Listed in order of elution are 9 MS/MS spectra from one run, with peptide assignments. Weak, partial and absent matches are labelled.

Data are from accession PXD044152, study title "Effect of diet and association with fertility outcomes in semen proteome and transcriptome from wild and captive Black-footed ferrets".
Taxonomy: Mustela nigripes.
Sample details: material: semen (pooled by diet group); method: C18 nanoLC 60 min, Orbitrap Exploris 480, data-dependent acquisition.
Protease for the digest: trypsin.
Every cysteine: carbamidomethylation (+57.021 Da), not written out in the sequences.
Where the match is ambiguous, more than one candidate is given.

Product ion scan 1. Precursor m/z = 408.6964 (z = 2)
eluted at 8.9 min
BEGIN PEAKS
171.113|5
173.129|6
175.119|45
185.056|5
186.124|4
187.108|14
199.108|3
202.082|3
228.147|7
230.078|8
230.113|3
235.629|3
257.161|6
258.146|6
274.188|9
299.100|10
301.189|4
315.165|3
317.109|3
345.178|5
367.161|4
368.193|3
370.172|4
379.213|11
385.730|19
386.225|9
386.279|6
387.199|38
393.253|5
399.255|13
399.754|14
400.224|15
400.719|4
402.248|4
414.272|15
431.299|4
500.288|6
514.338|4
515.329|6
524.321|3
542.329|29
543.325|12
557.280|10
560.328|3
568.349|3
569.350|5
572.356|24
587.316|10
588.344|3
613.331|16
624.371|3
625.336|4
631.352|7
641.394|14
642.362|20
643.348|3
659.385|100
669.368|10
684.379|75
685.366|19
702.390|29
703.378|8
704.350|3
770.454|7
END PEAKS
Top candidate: DNSIPDR - 0.40
Peak labels:
y1 175.119
y3 387.199
y5 587.316
b3-H2O 299.100
b2 230.078
y4 500.288
y3-NH3 370.172
a2 202.082
b3 317.109

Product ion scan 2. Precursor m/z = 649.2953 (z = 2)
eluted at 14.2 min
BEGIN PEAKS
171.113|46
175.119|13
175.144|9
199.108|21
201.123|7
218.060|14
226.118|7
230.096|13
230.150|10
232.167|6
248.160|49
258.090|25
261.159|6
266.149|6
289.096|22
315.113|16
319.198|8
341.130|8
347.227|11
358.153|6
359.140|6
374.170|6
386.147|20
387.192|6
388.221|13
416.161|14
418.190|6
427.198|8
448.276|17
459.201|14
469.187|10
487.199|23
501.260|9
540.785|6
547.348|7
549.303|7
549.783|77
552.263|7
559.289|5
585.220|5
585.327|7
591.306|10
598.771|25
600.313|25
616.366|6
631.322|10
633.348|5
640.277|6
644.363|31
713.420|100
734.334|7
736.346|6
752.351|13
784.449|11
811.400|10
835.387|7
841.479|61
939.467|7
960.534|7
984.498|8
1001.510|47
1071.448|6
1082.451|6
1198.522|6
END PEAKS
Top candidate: TPCGAPS[Phospho]VTVTK - 0.99
Mods: phosphorylation on S7 | Bonds covered: 9 of 11 | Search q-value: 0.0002 | Residues whose order the peaks leave open: P6-S7, T11-K12
Peak labels:
y7-H3PO4 713.420
y11-H3PO4²⁺ 549.783
y9-H3PO4 841.479
y2 248.160
y10-H3PO4 1001.510
a2 171.113
y11²⁺ 598.771
precursor-H3PO4²⁺ 600.313
int(PC) 258.090
b5 487.199
int(CGA) 289.096
b2 199.108
y4 448.276
int(PCG) 315.113
int(CG) 218.060
a5 459.201
b4 416.161
int(PC-CO) 230.096
b8-H3PO4 752.351
y3 347.227
y8-H3PO4 784.449
b5-H2O 469.187
y2-H2O 230.150
y7 811.400
y10-H3PO4²⁺ 501.260
b3-H2O 341.130
y9 939.467
y5 547.348
int(VT) 201.123
int(GAP) 226.118
y10-NH3 1082.451
b3 359.140
y6-H3PO4 616.366

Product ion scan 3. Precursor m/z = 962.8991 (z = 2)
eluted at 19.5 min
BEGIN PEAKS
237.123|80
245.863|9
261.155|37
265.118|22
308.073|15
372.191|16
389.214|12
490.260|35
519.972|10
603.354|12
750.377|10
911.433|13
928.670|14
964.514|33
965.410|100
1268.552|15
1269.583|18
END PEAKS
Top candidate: TYSNECM[Oxidation]LCM[Oxidation]LTQNK - 0.90
Mods: oxidation on M7 and oxidation on M10 | Bonds covered: 5 of 14 | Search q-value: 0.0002 | Residues whose order the peaks leave open: T1-Y2, S3-C9, M10-L11, N14-K15
Peak labels:
a2 237.123
y2 261.155
y4 490.260
b2 265.118
y3-NH3 372.191
int(CM[Oxidation]) 308.073
y3 389.214
y6 750.377

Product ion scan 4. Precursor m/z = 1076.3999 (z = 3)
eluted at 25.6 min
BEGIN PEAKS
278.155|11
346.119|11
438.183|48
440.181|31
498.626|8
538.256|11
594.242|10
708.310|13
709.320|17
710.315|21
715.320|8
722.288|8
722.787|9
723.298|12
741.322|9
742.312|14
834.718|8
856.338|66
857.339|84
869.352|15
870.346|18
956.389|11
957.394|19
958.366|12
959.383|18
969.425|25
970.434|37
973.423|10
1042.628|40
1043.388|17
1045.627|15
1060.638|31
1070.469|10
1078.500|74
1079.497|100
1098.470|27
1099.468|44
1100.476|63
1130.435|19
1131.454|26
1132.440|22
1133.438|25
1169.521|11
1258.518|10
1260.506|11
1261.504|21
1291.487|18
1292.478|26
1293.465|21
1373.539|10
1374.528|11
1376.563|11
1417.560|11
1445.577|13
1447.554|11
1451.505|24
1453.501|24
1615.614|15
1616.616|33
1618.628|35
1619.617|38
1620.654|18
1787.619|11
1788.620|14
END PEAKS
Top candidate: RYCNFDIECNAGDYCCSSSCGNVCMK - 0.90
Mods: only the fixed ones | Bonds covered: 11 of 25 | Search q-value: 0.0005 | Residues whose order the peaks leave open: R1-N4, N10-A11, G12-D13, Y14-C20, G21-V23, M25-K26
Peak labels:
b6 856.338
y3 438.183
b8 1098.470
b7 969.425
b13 1615.614
y6 708.310
b5-H2O 723.298
y2 278.155
a8 1070.469
b4 594.242
b9 1258.518
b5 741.322
b11²⁺+i 722.787
b11²⁺ 722.288

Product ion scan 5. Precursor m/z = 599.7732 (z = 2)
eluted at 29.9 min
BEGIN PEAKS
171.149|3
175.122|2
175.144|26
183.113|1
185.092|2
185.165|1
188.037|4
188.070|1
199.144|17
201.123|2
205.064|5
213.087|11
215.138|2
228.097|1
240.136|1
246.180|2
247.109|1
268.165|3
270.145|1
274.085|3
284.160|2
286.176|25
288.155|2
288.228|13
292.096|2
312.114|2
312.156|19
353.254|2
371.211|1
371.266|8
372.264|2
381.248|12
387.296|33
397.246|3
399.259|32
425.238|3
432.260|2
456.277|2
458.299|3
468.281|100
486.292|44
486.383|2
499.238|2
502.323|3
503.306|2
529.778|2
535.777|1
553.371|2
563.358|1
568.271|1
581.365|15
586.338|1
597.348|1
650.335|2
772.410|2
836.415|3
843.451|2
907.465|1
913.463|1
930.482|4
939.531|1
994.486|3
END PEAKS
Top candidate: GM[Oxidation]SAWM[Oxidation]AWVK - 0.90
Mods: oxidation on M2 and oxidation on M6 | Bonds covered: 7 of 9 | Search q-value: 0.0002 | Residues whose order the peaks leave open: G1-M2, V9-K10
Peak labels:
b2 205.064
y8-CH4SO 930.482
y6 836.415
b3-H2O 274.085
y8 994.486
y4 503.306
y2 246.180
y7-CH4SO 843.451
y5 650.335
y3 432.260
b3 292.096
y7 907.465
b3-CH4SO 228.097
y5-CH4SO 586.338

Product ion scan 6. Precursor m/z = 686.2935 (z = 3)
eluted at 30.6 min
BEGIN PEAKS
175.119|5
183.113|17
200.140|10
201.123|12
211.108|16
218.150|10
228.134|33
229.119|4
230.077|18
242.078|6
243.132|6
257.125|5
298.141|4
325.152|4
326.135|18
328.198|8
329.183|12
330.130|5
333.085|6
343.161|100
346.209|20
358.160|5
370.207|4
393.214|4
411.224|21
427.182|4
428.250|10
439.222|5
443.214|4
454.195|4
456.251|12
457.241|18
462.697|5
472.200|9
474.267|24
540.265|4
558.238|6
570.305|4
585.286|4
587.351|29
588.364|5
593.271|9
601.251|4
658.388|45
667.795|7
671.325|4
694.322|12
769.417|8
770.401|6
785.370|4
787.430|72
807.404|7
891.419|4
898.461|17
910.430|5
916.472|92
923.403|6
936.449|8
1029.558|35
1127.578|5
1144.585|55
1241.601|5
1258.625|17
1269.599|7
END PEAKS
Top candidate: IAS[Phospho]EM[Oxidation]AHDAVELTSAEMR - 0.90
Mods: phosphorylation on S3 and oxidation on M5 | Bonds covered: 5 of 17 | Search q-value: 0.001 | Residues whose order the peaks leave open: I1-V10, S14-M17
Peak labels:
y6 694.322
y5 593.271
y8 936.449
y7 807.404
y17-H3PO4²⁺ 923.403
y1 175.119
b9-H3PO4²⁺ 462.697
b8-H3PO4²⁺ 427.182
Probably mixed in: LNDLEEALQQAK (2+, m/z 686.36): y2 218.150, b2 228.134, b3 343.161, y3 346.209, y4 474.267, b5 585.286, y5 587.351, y6 658.388, b7 785.370, y7 787.430, y8 916.472, y9 1029.558, y10 1144.585, y11 1258.625

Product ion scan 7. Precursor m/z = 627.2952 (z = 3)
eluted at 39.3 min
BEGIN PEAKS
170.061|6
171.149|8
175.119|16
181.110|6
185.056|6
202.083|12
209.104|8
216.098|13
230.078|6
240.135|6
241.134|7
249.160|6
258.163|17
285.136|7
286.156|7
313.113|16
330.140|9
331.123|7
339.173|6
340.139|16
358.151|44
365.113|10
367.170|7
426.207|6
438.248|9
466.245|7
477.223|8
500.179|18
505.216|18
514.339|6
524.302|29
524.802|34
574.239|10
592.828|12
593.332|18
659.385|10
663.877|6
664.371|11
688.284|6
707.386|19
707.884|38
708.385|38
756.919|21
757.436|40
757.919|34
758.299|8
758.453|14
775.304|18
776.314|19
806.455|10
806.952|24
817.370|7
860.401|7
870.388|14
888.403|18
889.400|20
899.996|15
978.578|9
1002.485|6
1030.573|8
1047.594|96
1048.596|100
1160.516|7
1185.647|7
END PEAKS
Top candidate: DNTIYIDEVLCTHMR - 0.45
Peak labels:
b3-H2O 313.113
y1 175.119
a2 202.083
y6 817.370
b3 331.123
y9 1160.516
b2 230.078

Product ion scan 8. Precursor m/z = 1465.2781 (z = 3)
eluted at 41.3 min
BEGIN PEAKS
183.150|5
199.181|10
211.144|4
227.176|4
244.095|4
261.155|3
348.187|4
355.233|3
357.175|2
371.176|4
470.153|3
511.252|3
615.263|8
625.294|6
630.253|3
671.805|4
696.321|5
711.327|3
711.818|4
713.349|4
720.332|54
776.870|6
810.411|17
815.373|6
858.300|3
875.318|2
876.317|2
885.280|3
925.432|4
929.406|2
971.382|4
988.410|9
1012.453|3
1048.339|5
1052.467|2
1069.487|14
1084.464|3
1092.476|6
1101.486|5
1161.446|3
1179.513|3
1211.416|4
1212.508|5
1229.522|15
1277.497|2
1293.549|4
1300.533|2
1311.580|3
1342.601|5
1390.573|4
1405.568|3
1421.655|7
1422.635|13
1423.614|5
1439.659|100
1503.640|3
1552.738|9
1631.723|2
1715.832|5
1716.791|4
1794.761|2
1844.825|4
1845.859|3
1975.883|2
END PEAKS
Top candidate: ILQDNECDIECLQYSEM[Oxidation]CTMEYIPLCGSDGKNYSNK - 0.90; or ILQDNECDIECLQYSEMCTM[Oxidation]EYIPLCGSDGKNYSNK - 0.10
Mods: oxidation on M17 | Bonds covered: 23 of 35 | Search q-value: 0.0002 | Residues whose order the peaks leave open: D4-E6, C7-D8, E10-C11, S15-T19, E21-Y22, G30-K31, N35-K36
Peak labels, taking the likeliest candidate:
y13 1439.659
y13²⁺ 720.332
y7 810.411
y11 1229.522
y10 1069.487
y13-NH3 1422.635
a2 199.181
b8 988.410
y14 1552.738
y11²⁺ 615.263
y13-H2O 1421.655
y14²⁺ 776.870
y5 625.294
int(IP-CO) 183.150
y12 1342.601
b6-NH3 696.321
b10-H2O 1212.508
b9 1101.486
b2 227.176
y12²⁺ 671.805
y8 925.432
y13-NH3²⁺ 711.818
b8-NH3 971.382
int(PLC) 371.176
int(IP) 211.144
y16 1844.825
b6 713.349
y3 348.187
b11 1390.573
b9-NH3 1084.464
b3 355.233
b12 1503.640
y2 261.155
y4 511.252
int(PLCGSD) 630.253
y9 1012.453
y13-H2O²⁺ 711.327
y17 1975.883
y22²⁺ 1300.533
b14 1794.761
b13 1631.723
int(LQD) 357.175
y10-NH3 1052.467

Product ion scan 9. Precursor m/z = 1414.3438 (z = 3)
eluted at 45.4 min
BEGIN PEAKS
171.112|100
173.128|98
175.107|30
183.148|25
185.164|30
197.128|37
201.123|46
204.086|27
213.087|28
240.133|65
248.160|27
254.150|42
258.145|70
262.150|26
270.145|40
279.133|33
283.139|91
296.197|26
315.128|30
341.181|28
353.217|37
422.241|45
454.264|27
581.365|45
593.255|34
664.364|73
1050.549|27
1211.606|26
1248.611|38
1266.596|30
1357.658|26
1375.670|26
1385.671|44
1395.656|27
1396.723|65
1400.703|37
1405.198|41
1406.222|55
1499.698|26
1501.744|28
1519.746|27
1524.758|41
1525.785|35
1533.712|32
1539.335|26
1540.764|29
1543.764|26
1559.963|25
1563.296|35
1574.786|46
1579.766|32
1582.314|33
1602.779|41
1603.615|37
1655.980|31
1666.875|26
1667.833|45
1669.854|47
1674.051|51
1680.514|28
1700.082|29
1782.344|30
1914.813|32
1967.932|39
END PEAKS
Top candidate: unknown